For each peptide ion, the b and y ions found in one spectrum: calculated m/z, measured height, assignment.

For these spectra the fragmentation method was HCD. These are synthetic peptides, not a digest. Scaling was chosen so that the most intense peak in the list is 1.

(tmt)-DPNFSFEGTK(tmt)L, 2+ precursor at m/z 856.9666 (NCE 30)
345.197; 1.000 b1
442.250; 0.020 b2
489.360; 0.070 y2
556.293; 0.060 b3
590.407; 0.030 y3
647.429; 0.150 y4
684.872; 0.020 y10 2+
703.361; 0.060 b4
776.472; 0.060 y5
790.393; 0.040 b5
791.419; 0.080 b10 2+
923.540; 0.040 y6
937.462; 0.020 b6
1010.572; 0.050 y7
1066.504; 0.040 b7
1123.526; 0.010 b8
1157.640; 0.020 y8
1368.736; 0.130 y10

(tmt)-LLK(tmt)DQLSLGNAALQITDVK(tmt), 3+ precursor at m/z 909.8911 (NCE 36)
343.254; 0.190 b1
376.276; 0.650 y1
407.302; 0.040 b3 2+
456.338; 0.090 b2
464.815; 0.640 b4 2+
475.344; 0.810 y2
528.845; 0.280 b5 2+
585.387; 0.270 b6 2+
590.371; 0.270 y3
628.903; 0.510 b7 2+
651.385; 0.010 y10 2+
685.445; 0.280 b8 2+
691.419; 0.740 y4
713.955; 0.320 b9 2+
770.977; 0.970 b10 2+
804.503; 0.480 y5
806.495; 1.000 b11 2+
813.596; 0.040 b3
842.014; 0.830 b12 2+
898.556; 0.320 b13 2+
900.525; 0.060 y15 2+
928.623; 0.160 b4
932.561; 0.290 y6
962.585; 0.190 b14 2+
1019.127; 0.030 b15 2+
1045.646; 0.240 y7
1056.682; 0.080 b5
1116.683; 0.140 y8
1127.165; 0.020 b17 2+
1136.667; 0.020 y17 2+
1169.766; 0.100 b6
1187.720; 0.070 y9
1256.798; 0.060 b7
1301.763; 0.020 y10
1358.784; 0.060 y11
1369.882; 0.030 b8
1426.903; 0.030 b9
1471.868; 0.020 y12
1540.946; 0.040 b10
1558.900; 0.020 y13
1611.983; 0.040 b11
1683.021; 0.040 b12

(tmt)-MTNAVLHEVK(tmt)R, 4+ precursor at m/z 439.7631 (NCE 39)
175.119; 0.250 y1
178.130; 0.040 y2 3+
266.692; 0.010 y2 2+
299.854; 0.170 y5 3+
316.226; 0.140 y3 2+
337.548; 0.020 y6 3+
361.211; 0.440 b1
380.748; 0.250 y4 2+
432.265; 0.020 y9 3+
449.277; 0.600 y5 2+
462.258; 0.440 b2
505.819; 0.550 y6 2+
532.377; 0.020 y2
555.353; 0.120 y7 2+
576.301; 1.000 b3
590.872; 0.040 y8 2+
631.445; 0.040 y3
647.338; 0.520 b4
698.417; 0.010 y10 2+
746.407; 0.080 b5
760.488; 0.080 y4
859.491; 0.010 b6
897.547; 0.030 y5

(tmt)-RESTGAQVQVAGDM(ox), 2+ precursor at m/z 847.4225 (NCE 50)
166.053; 0.810 y1
281.080; 0.260 y2
338.102; 0.080 y3
386.271; 0.180 b1
409.139; 0.040 y4
480.259; 1.000 b7 2+
515.314; 0.070 b2
529.793; 0.100 b8 2+
593.823; 0.080 b9 2+
602.346; 0.040 b3
703.394; 0.040 b4
760.415; 0.180 b5
831.452; 0.470 b6
959.511; 0.370 b7
1058.579; 0.080 b8

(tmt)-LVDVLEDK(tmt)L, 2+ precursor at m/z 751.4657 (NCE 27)
343.254; 0.450 b1
442.323; 0.310 b2
489.360; 1.000 y2
557.350; 0.840 b3
604.387; 0.160 y3
656.418; 0.210 b4
685.918; 0.370 b8 2+
733.429; 0.160 y4
769.502; 0.140 b5
846.513; 0.200 y5
898.545; 0.140 b6
945.582; 0.430 y6
1013.572; 0.430 b7
1060.609; 0.160 y7
1159.677; 0.170 y8

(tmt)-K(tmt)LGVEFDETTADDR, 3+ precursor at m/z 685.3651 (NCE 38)
175.119; 0.570 y1
290.146; 1.000 y2
294.218; 0.130 b1 2+
350.760; 0.080 b2 2+
379.270; 0.310 b3 2+
405.173; 0.040 y3
428.805; 0.150 b4 2+
476.210; 0.040 y4
493.326; 0.340 b5 2+
566.860; 0.080 b6 2+
577.258; 0.050 y5
587.428; 0.060 b1
624.374; 0.480 b7 2+
678.305; 0.080 y6
688.895; 0.170 b8 2+
700.512; 0.030 b2
739.419; 0.070 b9 2+
757.534; 0.030 b3
789.943; 0.020 b10 2+
807.348; 0.130 y7
856.602; 0.030 b4
882.975; 0.060 b12 2+
922.375; 0.050 y8
940.488; 0.030 b13 2+
985.645; 0.030 b5
1069.443; 0.060 y9
1198.486; 0.040 y10
1247.740; 0.010 b7
1354.576; 0.020 y12
1467.660; 0.010 y13

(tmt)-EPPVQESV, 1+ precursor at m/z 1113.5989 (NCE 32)
359.213; 0.330 b1
456.266; 0.130 b2
462.219; 0.020 y4
553.318; 0.020 b3
652.387; 0.110 b4
658.341; 0.060 y6
755.393; 1.000 y7
780.445; 0.060 b5
909.488; 0.080 b6
996.520; 0.020 b7